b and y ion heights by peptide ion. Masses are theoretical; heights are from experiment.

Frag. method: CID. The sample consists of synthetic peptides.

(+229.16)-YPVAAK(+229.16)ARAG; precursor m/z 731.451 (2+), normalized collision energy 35
366.240 (2) "y5++"; 374.215 (1) "y4+"; 393.234 (32) "b1+"; 490.286 (2) "b2+";
535.338 (22) "y9++"; 544.847 (1) "b6++"; 580.366 (2) "b7++"; 589.355 (4) "b3+";
658.416 (15) "b8++"; 660.392 (6) "b4+"; 693.935 (2) "b9++"; 802.510 (5) "y6+";
873.547 (7) "y7+"; 972.615 (3) "y8+"; 1069.668 (100) "y9+"; 1088.687 (1) "b6+"

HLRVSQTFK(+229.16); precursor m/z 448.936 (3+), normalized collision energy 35
204.129 (1) "b3++"; 251.150 (10) "b2+"; 253.664 (2) "b4++"; 262.176 (10) "y2++";
297.180 (4) "b5++"; 312.700 (5) "y3++"; 361.209 (29) "b6++"; 376.276 (63) "y1+";
407.251 (7) "b3+"; 411.733 (51) "b7++"; 420.245 (13) "y5++"; 469.779 (2) "y6++";
485.267 (18) "b8++"; 506.320 (6) "b4+"; 523.344 (49) "y2+"; 547.830 (40) "y7++";
593.352 (10) "b5+"; 604.372 (100) "y8++"; 624.392 (30) "y3+"; 721.410 (10) "b6+";
752.450 (2) "y4+"; 822.458 (5) "b7+"

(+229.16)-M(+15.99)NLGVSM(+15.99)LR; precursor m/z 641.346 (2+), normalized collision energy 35
261.639 (3) "y4++"; 288.203 (17) "y2+"; 377.206 (47) "b1+"; 435.238 (14) "y3+";
491.249 (33) "b2+"; 522.270 (47) "y4+"; 604.333 (67) "b3+"; 621.339 (17) "y5+";
661.354 (39) "b4+"; 678.360 (67) "y6+"; 760.422 (100) "b5+"; 791.444 (42) "y7+";
847.455 (28) "b6+"; 905.487 (64) "y8+"; 994.490 (44) "b7+"; 1107.574 (42) "b8+"

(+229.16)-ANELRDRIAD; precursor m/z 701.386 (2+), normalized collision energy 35
415.250 (2) "b2+"; 464.756 (2) "b6++"; 474.267 (16) "y4+"; 542.807 (11) "b7++";
544.293 (8) "b3+"; 551.286 (1) "y9++"; 589.294 (3) "y5+"; 599.349 (6) "b8++";
634.867 (100) "b9++"; 657.377 (4) "b4+"; 813.478 (4) "b5+"; 858.479 (3) "y7+";
928.505 (24) "b6+"

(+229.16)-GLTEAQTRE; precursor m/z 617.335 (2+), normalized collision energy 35
287.192 (32) "b1+"; 302.656 (4) "y5++"; 304.162 (4) "y2+"; 400.276 (23) "b2+";
405.209 (11) "y3+"; 474.243 (4) "y8++"; 501.323 (28) "b3+"; 533.268 (9) "y4+";
543.809 (74) "b8++"; 604.305 (100) "y5+"; 630.366 (94) "b4+"; 701.403 (30) "b5+";
733.348 (11) "y6+"; 829.462 (55) "b6+"; 834.395 (30) "y7+"; 930.509 (19) "b7+";
947.479 (13) "y8+"

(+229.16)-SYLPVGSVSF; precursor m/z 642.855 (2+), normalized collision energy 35
253.118 (50) "y2+"; 352.187 (12) "y3+"; 480.266 (8) "b2+"; 496.240 (33) "y5+";
593.350 (75) "b3+"; 692.361 (67) "y7+"; 789.471 (46) "b5+"; 805.445 (4) "y8+";
846.492 (12) "b6+"; 933.524 (33) "b7+"; 1032.593 (100) "b8+"

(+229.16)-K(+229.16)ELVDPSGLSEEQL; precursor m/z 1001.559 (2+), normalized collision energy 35
587.428 (2) "b1+"; 605.278 (2) "y5+"; 614.371 (1) "b7++"; 642.882 (3) "b8++";
699.424 (5) "b9++"; 716.471 (4) "b2+"; 742.940 (2) "b10++"; 775.383 (1) "y7+";
807.461 (10) "b11++"; 829.555 (6) "b3+"; 862.415 (1) "y8+"; 871.982 (21) "b12++";
928.623 (13) "b4+"; 936.012 (30) "b13++"; 959.468 (57) "y9+"; 1043.650 (100) "b5+";
1074.495 (3) "y10+"; 1227.735 (3) "b7+"; 1284.756 (2) "b8+"; 1397.840 (4) "b9+";
1613.915 (1) "b11+"; 1742.958 (1) "b12+"

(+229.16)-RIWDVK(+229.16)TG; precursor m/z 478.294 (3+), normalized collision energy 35
177.087 (2) "y2+"; 193.639 (3) "b1++"; 343.221 (3) "b3++"; 386.271 (5) "b1+";
400.734 (100) "b4++"; 450.269 (5) "b5++"; 467.763 (2) "y6++"; 499.355 (1) "b2+";
534.345 (15) "y3+"; 628.898 (9) "b6++"; 633.413 (33) "y4+"; 748.440 (4) "y5+";
800.462 (5) "b4+"; 899.530 (2) "b5+"

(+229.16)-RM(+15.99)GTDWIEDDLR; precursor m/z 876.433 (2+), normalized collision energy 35
288.203 (75) "y2+"; 403.230 (25) "y3+"; 473.735 (17) "y7++"; 518.257 (8) "y4+";
789.377 (8) "b11++"; 806.403 (67) "b5+"; 946.463 (100) "y7+"; 1234.609 (17) "b8+";
1349.636 (25) "b9+"; 1464.663 (67) "b10+"

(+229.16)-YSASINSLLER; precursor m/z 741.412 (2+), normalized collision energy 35
304.162 (4) "y2+"; 366.206 (3) "y6++"; 393.234 (42) "b1+"; 417.246 (7) "y3+";
480.266 (28) "b2+"; 501.783 (5) "y9++"; 530.330 (12) "y4+"; 551.303 (29) "b3+";
617.362 (17) "y5+"; 638.335 (47) "b4+"; 731.405 (43) "y6+"; 751.419 (20) "b5+";
844.489 (20) "y7+"; 865.462 (28) "b6+"; 931.521 (39) "y8+"; 952.494 (34) "b7+";
1002.558 (37) "y9+"; 1065.578 (38) "b8+"; 1089.590 (100) "y10+"; 1178.662 (32) "b9+";
1307.704 (61) "b10+"